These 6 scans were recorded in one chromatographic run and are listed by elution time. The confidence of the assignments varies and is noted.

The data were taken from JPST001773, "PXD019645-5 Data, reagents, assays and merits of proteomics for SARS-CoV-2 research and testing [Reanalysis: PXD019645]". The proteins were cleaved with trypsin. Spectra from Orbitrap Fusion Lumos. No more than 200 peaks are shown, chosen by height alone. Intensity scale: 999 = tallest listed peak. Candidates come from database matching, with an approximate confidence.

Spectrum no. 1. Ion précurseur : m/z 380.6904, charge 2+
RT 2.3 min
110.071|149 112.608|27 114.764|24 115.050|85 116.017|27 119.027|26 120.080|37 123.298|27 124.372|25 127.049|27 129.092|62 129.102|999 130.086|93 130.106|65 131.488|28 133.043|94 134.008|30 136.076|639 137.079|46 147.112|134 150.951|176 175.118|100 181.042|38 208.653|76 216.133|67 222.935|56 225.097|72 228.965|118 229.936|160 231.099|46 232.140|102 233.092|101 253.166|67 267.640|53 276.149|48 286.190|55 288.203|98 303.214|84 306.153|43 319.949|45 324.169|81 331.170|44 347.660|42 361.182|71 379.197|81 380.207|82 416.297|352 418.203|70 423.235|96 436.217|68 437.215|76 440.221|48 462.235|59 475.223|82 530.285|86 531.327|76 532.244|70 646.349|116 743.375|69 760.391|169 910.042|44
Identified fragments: no assignments
First choice: no confident match
Observed mass: 759.366 Da

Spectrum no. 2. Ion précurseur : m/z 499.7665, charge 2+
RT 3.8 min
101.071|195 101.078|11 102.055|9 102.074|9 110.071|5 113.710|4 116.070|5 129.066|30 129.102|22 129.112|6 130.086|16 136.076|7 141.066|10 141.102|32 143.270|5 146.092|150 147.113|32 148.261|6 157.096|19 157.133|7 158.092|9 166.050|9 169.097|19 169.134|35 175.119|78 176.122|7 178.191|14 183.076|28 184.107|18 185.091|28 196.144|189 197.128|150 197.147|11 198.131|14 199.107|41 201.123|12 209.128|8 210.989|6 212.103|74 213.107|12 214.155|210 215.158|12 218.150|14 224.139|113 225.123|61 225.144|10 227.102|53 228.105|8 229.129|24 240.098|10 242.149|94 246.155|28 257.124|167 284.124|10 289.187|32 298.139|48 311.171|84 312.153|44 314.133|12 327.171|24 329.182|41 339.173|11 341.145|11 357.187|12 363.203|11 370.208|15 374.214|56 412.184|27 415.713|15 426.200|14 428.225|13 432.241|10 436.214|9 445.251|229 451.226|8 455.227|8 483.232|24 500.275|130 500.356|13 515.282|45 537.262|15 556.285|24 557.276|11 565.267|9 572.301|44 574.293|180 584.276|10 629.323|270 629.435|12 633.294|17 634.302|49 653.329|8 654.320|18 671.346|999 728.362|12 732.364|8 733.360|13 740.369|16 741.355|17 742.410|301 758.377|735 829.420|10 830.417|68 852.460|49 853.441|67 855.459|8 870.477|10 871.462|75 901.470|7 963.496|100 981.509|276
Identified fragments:
a1	101.071
E immonium	102.055
a1 13C	102.074
R immonium	129.112
y1-NH3	158.092
y1	175.119
y1 13C	176.122
b2-NH3	183.076
a3	229.129
b3-NH3	240.098
b3	257.124
b4	370.208
y5	629.323
y6	742.410
y8-H2O	852.460
y8-NH3	853.441
First choice: QAGLEDPLR
Match confidence: tentative, 50%
Observed mass: 997.518 Da

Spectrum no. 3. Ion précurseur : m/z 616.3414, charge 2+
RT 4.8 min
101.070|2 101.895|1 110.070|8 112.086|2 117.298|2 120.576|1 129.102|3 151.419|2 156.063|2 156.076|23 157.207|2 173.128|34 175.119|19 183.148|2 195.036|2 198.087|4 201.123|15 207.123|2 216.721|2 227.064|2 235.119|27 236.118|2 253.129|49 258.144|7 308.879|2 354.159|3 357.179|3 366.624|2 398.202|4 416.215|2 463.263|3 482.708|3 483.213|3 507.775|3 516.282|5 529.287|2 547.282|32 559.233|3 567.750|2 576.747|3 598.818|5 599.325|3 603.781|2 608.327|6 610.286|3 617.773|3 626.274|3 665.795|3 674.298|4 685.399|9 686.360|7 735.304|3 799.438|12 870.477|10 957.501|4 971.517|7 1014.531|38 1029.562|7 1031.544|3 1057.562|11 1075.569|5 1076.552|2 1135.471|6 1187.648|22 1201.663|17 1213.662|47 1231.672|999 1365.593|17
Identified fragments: no assignments
First choice: unassigned
Observed mass: 1230.668 Da

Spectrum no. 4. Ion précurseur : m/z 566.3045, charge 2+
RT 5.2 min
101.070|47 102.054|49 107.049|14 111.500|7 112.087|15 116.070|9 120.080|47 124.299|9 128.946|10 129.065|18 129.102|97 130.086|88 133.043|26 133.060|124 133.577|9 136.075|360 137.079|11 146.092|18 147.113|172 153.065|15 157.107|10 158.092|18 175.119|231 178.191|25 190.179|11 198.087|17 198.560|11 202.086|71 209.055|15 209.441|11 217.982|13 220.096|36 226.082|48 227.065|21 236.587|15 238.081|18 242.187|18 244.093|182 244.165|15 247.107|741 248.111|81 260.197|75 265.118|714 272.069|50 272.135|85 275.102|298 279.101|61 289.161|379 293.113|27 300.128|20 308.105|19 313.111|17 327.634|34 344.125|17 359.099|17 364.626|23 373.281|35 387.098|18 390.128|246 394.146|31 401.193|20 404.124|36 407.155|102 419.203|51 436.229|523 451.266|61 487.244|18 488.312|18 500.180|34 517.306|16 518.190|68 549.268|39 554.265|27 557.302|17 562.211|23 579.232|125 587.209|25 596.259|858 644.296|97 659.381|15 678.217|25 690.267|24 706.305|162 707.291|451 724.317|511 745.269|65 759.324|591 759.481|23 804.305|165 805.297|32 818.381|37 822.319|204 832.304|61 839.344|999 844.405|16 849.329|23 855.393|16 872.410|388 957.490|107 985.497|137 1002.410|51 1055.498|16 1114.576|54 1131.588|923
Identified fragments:
E immonium	102.054
R-NH3 immonium	112.087
y1-H2O	129.102
y1-NH3	130.086
y1	147.113
y2-H2O	242.187
y2	260.197
y3	373.281
y4	488.312
p-H2O²⁺	557.302
b6	644.296
b7	759.324
b8-NH3	855.393
b8	872.410
y9-H2O	957.490
b9	985.497
First choice: REATADDLIK
Match confidence: tentative, 55%
Observed mass: 1130.594 Da

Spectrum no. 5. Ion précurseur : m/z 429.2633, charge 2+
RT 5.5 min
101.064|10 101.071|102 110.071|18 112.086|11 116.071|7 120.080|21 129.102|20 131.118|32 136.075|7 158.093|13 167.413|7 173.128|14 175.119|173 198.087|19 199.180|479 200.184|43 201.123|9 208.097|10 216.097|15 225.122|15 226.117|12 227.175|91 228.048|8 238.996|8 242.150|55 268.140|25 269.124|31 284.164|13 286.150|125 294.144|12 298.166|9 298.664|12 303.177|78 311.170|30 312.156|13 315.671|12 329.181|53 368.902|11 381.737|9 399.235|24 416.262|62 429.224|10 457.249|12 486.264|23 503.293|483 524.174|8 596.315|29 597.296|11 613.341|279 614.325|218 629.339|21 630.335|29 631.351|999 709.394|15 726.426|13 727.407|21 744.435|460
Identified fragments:
Q immonium	101.071
R-NH3 immonium	112.086
y1-NH3	158.093
internal-SL-CO	173.128
y1	175.119
internal-QS-H2O	198.087
a2	199.180
a2 13C	200.184
internal-SL	201.123
internal-QS	216.097
b2	227.175
internal-IQ	242.150
y2-NH3	286.150
y2	303.177
internal-IQS-H2O	311.170
internal-IQS	329.181
y3-NH3	399.235
y3	416.262
y4-NH3	486.264
y4	503.293
y5-H2O	613.341
y5-NH3	614.325
y5	631.351
y6-H2O	726.426
y6-NH3	727.407
y6	744.435
First choice: IIQSLQR
Match confidence: tentative, 45%
Also possible: ILQSIQR [speculative, 10%]; LLQSIQR [speculative, 10%]; LLQSLQR [speculative, 10%]
Observed mass: 856.512 Da

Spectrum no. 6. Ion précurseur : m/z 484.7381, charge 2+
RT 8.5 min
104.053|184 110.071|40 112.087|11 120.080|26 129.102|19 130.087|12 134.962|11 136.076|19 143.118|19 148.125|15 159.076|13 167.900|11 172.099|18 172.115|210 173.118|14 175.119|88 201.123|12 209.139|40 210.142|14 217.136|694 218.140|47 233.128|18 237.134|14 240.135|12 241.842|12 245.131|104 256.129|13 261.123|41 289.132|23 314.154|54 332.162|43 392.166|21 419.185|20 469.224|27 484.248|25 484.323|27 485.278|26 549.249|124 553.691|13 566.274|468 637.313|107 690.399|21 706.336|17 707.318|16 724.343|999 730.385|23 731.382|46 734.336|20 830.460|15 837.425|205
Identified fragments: no assignments
First choice: no peptide assigned
Observed mass: 967.462 Da